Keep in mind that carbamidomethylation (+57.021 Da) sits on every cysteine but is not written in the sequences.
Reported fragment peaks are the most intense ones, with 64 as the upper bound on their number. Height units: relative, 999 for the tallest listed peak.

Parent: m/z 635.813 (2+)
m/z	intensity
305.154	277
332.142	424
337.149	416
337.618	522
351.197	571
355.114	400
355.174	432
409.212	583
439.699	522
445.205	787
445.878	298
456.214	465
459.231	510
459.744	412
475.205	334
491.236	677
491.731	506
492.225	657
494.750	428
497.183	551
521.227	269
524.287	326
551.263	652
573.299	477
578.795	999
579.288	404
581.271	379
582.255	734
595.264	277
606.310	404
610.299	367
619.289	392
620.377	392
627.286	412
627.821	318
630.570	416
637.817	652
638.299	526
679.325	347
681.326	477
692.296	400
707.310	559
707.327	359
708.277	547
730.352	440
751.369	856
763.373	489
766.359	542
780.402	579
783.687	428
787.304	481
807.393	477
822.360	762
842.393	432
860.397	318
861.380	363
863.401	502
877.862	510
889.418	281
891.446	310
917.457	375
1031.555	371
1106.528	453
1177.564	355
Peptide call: NPAAHCGLVGFK 95%
PTMs: only the fixed ones
Backbone bonds with an ion: 7 of 11
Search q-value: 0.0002
Precursor neutral mass: 1269.611 Da
Fragment ions:
305.154	277	unassigned
332.142	424	unassigned
337.149	416	b4-NH3
337.618	522	unassigned
351.197	571	y3
355.114	400	internal-HCG
355.174	432	unassigned
409.212	583	unassigned
439.699	522	unassigned
445.205	787	unassigned
445.878	298	unassigned
456.214	465	unassigned
459.231	510	y8^2
459.744	412	unassigned
475.205	334	unassigned
491.236	677	b5
491.731	506	unassigned
492.225	657	unassigned
494.750	428	y9^2
497.183	551	unassigned
521.227	269	unassigned
524.287	326	unassigned
551.263	652	unassigned
573.299	477	unassigned
578.795	999	y11^2
579.288	404	unassigned
581.271	379	unassigned
582.255	734	unassigned
595.264	277	unassigned
606.310	404	unassigned
610.299	367	unassigned
619.289	392	unassigned
620.377	392	y6
627.286	412	unassigned
627.821	318	unassigned
630.570	416	unassigned
637.817	652	unassigned
638.299	526	unassigned
679.325	347	unassigned
681.326	477	unassigned
692.296	400	unassigned
707.310	559	unassigned
707.327	359	unassigned
708.277	547	b7
730.352	440	unassigned
751.369	856	unassigned
763.373	489	y7-NH3
766.359	542	unassigned
780.402	579	y7
783.687	428	unassigned
787.304	481	unassigned
807.393	477	unassigned
822.360	762	unassigned
842.393	432	unassigned
860.397	318	unassigned
861.380	363	unassigned
863.401	502	unassigned
877.862	510	unassigned
889.418	281	unassigned
891.446	310	unassigned
917.457	375	y8
1031.555	371	unassigned
1106.528	453	b11-H2O
1177.564	355	unassigned

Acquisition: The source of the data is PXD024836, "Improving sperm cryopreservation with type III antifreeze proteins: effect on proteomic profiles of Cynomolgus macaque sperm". Conditions of this sample: organism: Macaca fascicularis; material: sperm. Protein cleavage by trypsin. Analysis was carried out on timsTOF Pro.